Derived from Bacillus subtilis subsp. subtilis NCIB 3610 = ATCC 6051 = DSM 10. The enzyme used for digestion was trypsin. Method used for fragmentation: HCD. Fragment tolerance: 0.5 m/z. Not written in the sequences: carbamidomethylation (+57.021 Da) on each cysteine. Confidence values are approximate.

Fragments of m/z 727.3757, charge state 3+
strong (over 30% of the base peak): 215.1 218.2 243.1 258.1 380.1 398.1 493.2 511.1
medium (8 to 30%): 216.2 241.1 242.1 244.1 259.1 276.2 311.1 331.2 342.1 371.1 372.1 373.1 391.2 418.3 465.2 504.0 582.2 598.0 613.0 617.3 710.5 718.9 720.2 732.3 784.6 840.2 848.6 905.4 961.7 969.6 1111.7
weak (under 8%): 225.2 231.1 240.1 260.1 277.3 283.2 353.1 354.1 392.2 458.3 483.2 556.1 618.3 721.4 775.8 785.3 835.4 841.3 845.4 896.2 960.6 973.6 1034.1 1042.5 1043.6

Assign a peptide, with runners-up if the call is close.
LEEIQETLNHQLDLIDEK
Confidence in the match: 0.99

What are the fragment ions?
[(215.1, "a2"), (225.2, "b2-H2O"), (243.1, "b2"), (258.1, "y2-H2O"), (276.2, "y2"), (354.1, "b3-H2O"), (371.1, "y9+++"), (372.1, "b3"), (391.2, "y3"), (392.2, "y3 isotope"), (613.0, "y10++"), (617.3, "y5"), (720.2, "y12++"), (732.3, "y6"), (784.6, "y13++"), (845.4, "y7"), (848.6, "y14++"), (905.4, "y15++"), (960.6, "y16-H2O++"), (969.6, "y16++"), (973.6, "y8"), (1034.1, "y17++")]

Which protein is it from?
HTH-type transcriptional regulator YfmP (yfmP, O06474), residues 97 to 114.

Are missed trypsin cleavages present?
None were missed.